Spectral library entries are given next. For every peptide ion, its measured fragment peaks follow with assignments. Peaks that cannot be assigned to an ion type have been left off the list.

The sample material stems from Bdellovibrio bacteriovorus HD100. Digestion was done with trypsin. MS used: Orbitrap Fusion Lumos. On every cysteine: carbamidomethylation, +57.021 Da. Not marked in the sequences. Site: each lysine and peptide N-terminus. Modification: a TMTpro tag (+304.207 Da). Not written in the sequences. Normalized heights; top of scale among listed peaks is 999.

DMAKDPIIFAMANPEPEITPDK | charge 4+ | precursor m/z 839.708
120.08 76 imm(F)
199.11 144 internal-TP
203.08 19 internal-MA
212.10 26 internal-NP
215.14 27 internal-IT
227.10 420 internal-PE
261.16 17 internal-IF
305.21 32 whole tag
317.13 26 internal-MAN
332.20 162 y3++
340.19 172 internal-PEI
341.14 38 internal-NPE
382.73 51 y4++
420.24 56 b1
441.23 116 internal-PEIT
451.32 289 y1
453.20 47 internal-PEPE
527.81 57 b4++
552.32 105 y7++
566.34 120 y2
585.33 557 b5++
633.85 87 b6++
663.40 999 y3
690.39 626 b7++
746.43 29 y4-H2O
746.94 547 b8++
764.45 355 y4
820.47 318 b9++
855.99 500 b10++
856.49 573 b10++ iso1
877.53 87 y5
921.51 142 b11++
922.01 202 b11++ iso1
957.03 127 b12++
957.53 209 b12++ iso1
1006.57 21 y6
1014.05 114 b13++
1014.55 232 b13++ iso1
1054.62 22 b4
1085.62 18 y7-H2O
1103.62 276 y7
1169.65 105 b5
1329.72 26 y9
1379.78 24 b7
1492.87 23 b8
1493.87 23 b8 iso1
Confidence in the match: very high, 99%

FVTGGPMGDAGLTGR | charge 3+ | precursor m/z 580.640
201.10 73 internal-PM-CO
212.10 28 internal-GGP
216.10 23 internal-TGG
229.10 30 internal-PM
232.14 26 y2
244.09 18 internal-GDA
286.12 23 internal-GPM
305.21 49 whole tag
316.16 48 y3-NH3
333.19 91 y3
401.15 92 internal-PMGD
424.29 60 a1
446.27 47 y4
452.28 394 b1
487.74 85 y10++
503.29 285 y5
523.36 41 a2
551.35 306 b2
574.33 507 y6
624.41 10 a3
634.39 46 b3-H2O
652.40 117 b3
689.36 188 y7
691.41 34 b4-H2O
709.42 155 b4
728.36 32 y8-H2O
738.45 63 a5
746.38 718 y8
748.43 62 b5-H2O
766.44 999 b5
859.40 17 y9-H2O
877.42 332 y9
974.47 95 y10
1031.50 22 y11
1088.51 42 y12
Confidence in the match: very high, 99%

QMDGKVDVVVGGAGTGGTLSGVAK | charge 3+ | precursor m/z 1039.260
433.27 191 b1
451.32 352 y1
522.36 629 y2
584.84 284 b5++
634.37 158 b6++
678.45 528 y4
679.34 316 b3
691.89 927 b7++
741.42 999 b8++
765.48 504 y5
790.95 944 b9++
840.48 666 b10++
878.56 253 y6
897.51 244 b12++
933.02 248 b13++
961.54 198 b14++
1012.07 188 b15++
1069.08 201 b17++
1093.65 337 y9
1251.72 188 y11
1436.81 243 y14
1481.84 186 b8
1535.87 260 y15
1634.93 264 y16
Confidence in the match: very high, 99%